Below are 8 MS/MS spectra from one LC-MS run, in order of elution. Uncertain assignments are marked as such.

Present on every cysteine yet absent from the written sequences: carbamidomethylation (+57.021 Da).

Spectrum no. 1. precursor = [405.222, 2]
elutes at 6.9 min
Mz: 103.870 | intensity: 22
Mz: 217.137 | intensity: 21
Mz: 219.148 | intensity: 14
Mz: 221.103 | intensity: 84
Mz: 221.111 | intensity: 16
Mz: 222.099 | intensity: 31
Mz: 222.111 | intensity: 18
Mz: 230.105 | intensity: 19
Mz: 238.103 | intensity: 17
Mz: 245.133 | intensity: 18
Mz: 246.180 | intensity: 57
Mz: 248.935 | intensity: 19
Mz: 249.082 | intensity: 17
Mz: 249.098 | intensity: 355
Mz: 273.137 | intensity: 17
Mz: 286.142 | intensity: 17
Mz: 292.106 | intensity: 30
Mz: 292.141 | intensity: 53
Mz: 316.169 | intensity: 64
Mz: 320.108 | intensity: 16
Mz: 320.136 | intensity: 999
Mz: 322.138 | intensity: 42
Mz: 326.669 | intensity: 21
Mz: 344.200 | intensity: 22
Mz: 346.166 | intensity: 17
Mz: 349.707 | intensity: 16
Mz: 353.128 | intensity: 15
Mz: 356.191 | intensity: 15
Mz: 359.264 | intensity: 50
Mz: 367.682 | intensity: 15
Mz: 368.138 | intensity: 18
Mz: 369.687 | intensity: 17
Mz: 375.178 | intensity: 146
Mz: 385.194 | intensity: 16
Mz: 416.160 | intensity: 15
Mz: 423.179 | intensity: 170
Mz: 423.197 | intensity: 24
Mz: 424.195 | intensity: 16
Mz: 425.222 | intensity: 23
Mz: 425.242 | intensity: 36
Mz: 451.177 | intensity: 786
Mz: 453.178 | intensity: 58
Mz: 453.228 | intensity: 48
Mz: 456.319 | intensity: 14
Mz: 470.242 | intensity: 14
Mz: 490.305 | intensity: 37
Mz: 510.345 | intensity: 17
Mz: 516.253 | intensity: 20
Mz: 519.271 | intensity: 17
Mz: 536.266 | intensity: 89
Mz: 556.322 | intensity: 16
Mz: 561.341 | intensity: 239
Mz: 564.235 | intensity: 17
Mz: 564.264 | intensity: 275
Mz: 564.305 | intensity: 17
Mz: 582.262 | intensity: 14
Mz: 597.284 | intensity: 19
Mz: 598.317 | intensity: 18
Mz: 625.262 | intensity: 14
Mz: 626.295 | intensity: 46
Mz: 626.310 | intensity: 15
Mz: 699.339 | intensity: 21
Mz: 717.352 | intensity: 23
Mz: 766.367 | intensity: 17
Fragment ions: {"320.136": "b3", "451.177": "b4", "249.098": "b2", "564.264": "b5", "561.341": "y5", "423.179": "a4", "536.266": "a5", "221.103": "a2", "316.169": "internal AML", "246.180": "y2", "292.141": "a3", "359.264": "y3", "453.228": "internal HAML", "490.305": "y4", "344.200": "internal MLV", "217.137": "internal ML-CO", "245.133": "internal ML", "349.707": "y6++"}
Peptide: [-18.0106]-EHAMLVK
P(correct): 90%
PTMs: cyclisation to pyroglutamate on the N-terminus
Elemental formula: C36H60N10O9S

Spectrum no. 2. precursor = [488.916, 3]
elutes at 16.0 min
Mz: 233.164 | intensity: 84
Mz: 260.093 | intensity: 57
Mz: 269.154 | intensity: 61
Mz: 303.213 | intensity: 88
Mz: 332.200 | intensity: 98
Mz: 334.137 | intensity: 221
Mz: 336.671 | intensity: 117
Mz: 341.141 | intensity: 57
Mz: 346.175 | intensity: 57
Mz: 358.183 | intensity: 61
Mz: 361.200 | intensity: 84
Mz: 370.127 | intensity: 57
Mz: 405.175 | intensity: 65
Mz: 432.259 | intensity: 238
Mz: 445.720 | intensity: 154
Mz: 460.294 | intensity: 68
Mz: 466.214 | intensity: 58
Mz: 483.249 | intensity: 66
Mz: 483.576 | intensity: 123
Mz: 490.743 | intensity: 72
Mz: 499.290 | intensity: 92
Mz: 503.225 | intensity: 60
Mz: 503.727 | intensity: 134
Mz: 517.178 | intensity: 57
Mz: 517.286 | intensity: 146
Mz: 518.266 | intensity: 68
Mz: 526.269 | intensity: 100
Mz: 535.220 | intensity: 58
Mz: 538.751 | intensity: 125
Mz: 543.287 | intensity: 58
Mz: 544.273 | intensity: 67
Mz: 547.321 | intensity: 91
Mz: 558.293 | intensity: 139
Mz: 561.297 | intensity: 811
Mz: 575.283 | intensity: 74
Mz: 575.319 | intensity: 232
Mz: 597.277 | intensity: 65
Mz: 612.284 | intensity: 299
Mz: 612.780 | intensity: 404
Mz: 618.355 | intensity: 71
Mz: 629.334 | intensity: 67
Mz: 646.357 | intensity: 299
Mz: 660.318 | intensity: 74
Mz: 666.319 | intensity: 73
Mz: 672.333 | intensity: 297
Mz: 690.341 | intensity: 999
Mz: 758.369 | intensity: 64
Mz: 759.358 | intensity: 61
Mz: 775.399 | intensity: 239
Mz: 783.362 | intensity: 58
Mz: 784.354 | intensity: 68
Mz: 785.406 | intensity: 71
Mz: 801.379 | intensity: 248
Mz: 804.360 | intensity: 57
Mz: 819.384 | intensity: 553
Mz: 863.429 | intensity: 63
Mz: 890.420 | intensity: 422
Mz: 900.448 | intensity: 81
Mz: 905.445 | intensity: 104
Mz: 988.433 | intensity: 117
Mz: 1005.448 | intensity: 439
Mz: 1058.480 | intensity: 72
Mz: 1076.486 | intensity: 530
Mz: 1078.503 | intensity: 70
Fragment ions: {"690.341": "y5", "561.297": "y4", "1076.486": "y9", "1005.448": "y8", "612.780": "y10++ iso1", "612.284": "y10++", "672.333": "y5-H2O", "775.399": "b7", "432.259": "y3", "538.751": "y9++", "336.671": "y5-H2O++", "988.433": "y8-NH3", "332.200": "internal LFA", "303.213": "y2", "660.318": "y11-NH3++", "1058.480": "y9-H2O", "460.294": "b4", "544.273": "y4-NH3", "483.249": "precursor-NH3+++", "758.369": "b7-NH3", "503.225": "y8++", "543.287": "y4-H2O"}
Peptide: KLFAEADEEEKR
P(correct): 85%
PTMs: none
Elemental formula: C63H101N17O23

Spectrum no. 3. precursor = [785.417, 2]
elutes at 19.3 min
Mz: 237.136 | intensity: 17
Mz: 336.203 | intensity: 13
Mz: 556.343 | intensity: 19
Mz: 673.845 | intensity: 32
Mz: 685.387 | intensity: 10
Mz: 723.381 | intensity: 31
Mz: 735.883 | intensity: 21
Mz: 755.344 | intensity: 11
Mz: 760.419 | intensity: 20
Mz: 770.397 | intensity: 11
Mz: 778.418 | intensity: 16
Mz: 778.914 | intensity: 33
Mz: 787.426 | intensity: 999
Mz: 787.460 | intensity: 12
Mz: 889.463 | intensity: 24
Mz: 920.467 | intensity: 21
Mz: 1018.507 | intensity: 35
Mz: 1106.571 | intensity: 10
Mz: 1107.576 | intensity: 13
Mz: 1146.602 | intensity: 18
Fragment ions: {"735.883": "y13++", "920.467": "y8", "237.136": "b2", "1107.576": "b10", "336.203": "b3", "1106.571": "y10"}
Peptide: VHVQSVVQTETQSK
P(correct): 90%
PTMs: none
Elemental formula: C66H112N20O24

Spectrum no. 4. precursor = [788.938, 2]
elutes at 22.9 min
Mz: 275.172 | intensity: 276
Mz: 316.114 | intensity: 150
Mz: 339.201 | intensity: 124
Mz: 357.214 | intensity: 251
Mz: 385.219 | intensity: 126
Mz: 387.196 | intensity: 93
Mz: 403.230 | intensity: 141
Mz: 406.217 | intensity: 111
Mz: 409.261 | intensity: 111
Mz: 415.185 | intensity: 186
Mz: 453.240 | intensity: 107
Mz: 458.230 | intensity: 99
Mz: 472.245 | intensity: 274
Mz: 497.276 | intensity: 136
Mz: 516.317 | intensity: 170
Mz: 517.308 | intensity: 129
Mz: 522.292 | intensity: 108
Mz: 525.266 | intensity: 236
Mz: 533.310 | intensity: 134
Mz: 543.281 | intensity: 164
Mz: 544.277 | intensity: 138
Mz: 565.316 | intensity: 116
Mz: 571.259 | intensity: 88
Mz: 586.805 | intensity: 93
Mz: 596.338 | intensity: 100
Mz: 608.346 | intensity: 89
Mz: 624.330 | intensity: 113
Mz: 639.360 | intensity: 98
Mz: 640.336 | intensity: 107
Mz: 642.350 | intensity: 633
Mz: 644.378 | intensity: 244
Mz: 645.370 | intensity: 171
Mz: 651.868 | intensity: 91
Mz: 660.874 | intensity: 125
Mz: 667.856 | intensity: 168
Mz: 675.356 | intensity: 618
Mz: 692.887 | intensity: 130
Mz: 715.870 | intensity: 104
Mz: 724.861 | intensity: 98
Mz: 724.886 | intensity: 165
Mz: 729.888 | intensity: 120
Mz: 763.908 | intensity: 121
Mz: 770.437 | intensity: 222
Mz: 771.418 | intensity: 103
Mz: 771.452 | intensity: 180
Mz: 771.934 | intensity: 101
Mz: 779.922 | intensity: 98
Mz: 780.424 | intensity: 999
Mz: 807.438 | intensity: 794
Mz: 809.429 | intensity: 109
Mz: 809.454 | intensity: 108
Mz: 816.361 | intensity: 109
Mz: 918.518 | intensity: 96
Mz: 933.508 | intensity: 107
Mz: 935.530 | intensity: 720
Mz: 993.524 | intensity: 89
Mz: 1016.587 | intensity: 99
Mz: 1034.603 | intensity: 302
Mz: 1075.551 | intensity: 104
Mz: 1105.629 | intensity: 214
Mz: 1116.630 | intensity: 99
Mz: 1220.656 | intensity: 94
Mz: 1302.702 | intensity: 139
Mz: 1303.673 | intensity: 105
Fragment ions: no assignments
Peptide: no confident match

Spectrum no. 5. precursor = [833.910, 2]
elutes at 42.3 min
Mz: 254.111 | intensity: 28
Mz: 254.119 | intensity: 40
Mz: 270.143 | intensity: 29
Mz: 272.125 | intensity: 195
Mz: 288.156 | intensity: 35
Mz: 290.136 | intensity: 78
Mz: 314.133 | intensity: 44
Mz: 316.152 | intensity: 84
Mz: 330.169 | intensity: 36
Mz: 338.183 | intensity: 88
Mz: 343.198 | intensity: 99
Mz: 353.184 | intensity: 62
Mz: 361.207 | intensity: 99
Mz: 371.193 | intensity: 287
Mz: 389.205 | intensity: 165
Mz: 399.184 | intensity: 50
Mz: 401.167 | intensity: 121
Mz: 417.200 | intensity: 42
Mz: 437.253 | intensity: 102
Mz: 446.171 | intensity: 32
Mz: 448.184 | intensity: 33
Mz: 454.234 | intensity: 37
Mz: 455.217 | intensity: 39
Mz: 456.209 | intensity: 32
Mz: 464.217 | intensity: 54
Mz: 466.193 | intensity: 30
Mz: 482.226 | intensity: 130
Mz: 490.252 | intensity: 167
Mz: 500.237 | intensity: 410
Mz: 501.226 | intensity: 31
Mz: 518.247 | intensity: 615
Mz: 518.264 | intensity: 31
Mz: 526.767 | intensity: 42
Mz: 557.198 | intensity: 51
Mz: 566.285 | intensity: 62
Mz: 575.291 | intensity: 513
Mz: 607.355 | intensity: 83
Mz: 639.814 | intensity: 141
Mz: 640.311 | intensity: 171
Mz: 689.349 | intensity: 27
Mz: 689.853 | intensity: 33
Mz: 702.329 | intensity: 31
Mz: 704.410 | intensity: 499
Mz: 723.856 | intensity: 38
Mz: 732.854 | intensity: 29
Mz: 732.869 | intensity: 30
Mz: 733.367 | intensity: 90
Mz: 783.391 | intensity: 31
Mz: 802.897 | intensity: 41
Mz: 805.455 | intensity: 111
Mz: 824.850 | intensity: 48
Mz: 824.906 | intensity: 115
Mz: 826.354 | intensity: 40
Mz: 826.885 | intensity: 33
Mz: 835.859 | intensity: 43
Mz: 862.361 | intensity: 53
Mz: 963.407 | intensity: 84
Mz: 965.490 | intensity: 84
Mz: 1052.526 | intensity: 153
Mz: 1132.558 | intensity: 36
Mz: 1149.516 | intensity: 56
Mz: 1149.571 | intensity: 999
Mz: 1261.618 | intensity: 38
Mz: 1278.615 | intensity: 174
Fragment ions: no assignments
Peptide: unassigned

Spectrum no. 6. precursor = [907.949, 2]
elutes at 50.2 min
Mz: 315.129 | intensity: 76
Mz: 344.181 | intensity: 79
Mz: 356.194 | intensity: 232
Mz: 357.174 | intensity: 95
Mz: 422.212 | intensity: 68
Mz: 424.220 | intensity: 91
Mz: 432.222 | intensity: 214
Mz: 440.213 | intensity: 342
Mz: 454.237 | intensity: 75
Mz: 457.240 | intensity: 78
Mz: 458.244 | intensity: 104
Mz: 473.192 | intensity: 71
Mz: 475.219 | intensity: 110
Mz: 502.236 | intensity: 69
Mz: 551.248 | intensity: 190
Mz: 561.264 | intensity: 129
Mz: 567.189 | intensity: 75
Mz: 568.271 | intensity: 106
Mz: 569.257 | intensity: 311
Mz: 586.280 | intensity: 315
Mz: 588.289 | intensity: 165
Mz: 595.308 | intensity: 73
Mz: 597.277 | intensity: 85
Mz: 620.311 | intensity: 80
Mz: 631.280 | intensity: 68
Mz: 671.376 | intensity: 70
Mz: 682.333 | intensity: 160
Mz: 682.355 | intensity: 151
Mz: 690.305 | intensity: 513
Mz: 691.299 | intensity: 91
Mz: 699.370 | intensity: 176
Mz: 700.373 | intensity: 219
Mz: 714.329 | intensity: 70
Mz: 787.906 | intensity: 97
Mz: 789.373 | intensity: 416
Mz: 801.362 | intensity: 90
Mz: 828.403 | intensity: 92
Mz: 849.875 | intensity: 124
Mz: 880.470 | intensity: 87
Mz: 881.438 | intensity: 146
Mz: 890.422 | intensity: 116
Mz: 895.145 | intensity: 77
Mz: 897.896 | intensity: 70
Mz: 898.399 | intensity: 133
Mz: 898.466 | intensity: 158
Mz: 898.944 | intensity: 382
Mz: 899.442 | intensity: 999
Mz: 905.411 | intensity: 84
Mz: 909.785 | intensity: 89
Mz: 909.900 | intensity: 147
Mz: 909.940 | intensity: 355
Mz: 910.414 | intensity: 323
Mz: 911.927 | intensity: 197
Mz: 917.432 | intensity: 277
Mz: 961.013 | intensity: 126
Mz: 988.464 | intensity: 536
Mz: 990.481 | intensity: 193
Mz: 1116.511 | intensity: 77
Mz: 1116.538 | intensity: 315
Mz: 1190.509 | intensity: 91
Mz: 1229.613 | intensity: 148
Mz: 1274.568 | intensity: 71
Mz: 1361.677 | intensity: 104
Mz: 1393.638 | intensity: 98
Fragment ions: {"899.442": "precursor-NH3++", "988.464": "y8", "690.305": "y5", "789.373": "y6", "898.944": "precursor-H2O++", "440.213": "b4-NH3", "586.280": "b5", "1116.538": "y9", "569.257": "b5-NH3", "917.432": "y7", "356.194": "b3", "432.222": "y3", "699.370": "b6", "682.333": "b6-NH3", "898.466": "b8", "1229.613": "y10", "881.438": "b8-NH3", "561.264": "y4", "568.271": "b5-H2O", "357.174": "internal QVE", "344.181": "internal ITE", "457.240": "b4", "671.376": "a6"}
Peptide: QNITELQAQVEEEQR
P(correct): 99%
PTMs: none
Elemental formula: C74H123N23O30

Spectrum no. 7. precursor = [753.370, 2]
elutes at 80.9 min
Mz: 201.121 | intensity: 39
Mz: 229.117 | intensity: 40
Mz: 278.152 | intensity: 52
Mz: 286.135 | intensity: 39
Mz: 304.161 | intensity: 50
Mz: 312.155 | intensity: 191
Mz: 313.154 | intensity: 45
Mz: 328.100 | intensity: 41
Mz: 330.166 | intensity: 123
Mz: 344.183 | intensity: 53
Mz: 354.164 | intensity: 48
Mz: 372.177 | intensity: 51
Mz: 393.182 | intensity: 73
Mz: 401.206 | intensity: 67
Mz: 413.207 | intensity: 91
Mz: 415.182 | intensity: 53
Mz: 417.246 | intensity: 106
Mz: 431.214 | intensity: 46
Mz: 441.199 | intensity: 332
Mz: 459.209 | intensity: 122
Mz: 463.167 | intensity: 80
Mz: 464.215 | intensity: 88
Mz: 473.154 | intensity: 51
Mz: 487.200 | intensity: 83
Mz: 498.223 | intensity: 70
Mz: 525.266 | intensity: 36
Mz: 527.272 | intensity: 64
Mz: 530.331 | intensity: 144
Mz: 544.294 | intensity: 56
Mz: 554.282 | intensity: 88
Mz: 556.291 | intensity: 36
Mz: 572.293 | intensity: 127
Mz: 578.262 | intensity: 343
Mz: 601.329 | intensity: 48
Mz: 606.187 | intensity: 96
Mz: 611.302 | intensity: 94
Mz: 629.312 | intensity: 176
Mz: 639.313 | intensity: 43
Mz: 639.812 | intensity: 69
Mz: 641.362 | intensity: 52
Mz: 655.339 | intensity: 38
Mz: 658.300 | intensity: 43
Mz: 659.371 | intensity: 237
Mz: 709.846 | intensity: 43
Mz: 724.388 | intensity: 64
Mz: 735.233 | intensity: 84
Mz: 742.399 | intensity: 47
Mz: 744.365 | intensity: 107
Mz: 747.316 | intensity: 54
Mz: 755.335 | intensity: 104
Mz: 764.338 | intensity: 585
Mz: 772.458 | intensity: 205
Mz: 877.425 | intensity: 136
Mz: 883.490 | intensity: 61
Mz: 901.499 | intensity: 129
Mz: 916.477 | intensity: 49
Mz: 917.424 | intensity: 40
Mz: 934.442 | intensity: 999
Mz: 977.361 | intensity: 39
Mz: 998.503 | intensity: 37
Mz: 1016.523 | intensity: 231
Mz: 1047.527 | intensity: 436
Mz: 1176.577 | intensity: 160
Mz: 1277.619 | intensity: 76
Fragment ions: {"934.442": "y8", "764.338": "y6", "1047.527": "y9", "578.262": "y5", "441.199": "b4-H2O", "312.155": "b3-H2O", "629.312": "b6", "1176.577": "y10", "877.425": "y7", "572.293": "b5", "330.166": "b3", "459.209": "b4", "744.365": "precursor-H2O++", "611.302": "b6-H2O", "464.215": "y4", "554.282": "b5-H2O", "1277.619": "y11", "393.182": "y3", "401.206": "internal TELG", "724.388": "b7-H2O", "544.294": "a5", "747.316": "y6-NH3", "344.183": "internal LTE", "278.152": "y2", "742.399": "b7", "431.214": "a4", "639.313": "y11++", "229.117": "b2", "917.424": "y8-NH3", "201.121": "a2"}
Peptide: DLTELGLWNADMK
P(correct): 75%

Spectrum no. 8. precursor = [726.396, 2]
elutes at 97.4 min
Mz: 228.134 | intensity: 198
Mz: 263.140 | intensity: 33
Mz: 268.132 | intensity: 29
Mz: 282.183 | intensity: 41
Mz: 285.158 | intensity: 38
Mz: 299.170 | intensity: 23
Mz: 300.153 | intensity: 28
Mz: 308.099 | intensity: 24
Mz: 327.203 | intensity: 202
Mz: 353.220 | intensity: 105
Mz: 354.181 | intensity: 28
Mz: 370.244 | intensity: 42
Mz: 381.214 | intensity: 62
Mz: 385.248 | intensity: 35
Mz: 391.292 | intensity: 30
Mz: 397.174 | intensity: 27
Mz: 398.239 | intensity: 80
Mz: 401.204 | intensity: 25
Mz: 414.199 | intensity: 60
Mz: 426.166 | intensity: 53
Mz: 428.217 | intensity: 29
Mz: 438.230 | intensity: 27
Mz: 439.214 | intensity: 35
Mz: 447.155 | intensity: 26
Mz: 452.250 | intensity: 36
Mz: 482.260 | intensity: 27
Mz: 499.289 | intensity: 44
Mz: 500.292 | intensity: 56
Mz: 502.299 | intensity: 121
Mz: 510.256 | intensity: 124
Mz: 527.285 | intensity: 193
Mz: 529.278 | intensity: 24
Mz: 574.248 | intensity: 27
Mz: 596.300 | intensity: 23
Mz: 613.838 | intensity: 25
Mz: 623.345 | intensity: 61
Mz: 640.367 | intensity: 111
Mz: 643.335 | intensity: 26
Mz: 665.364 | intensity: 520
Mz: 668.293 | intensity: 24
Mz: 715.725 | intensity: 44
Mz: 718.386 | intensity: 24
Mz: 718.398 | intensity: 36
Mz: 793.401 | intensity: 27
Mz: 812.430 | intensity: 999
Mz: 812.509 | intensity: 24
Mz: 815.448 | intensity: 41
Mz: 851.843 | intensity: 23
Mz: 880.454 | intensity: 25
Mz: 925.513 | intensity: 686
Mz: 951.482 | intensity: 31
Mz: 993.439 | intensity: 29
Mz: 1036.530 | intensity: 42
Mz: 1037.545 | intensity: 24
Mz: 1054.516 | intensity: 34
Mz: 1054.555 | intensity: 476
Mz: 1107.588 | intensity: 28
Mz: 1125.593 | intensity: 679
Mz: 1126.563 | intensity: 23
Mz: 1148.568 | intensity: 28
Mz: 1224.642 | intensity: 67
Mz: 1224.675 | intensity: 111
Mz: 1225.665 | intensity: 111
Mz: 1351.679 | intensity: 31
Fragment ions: no assignments
Peptide: unknown

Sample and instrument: The biological material was derived from Adineta vaga. Sample conditions: material: whole animal soluble protein extract. Digestion protease: trypsin. Instrument used: timsTOF Pro.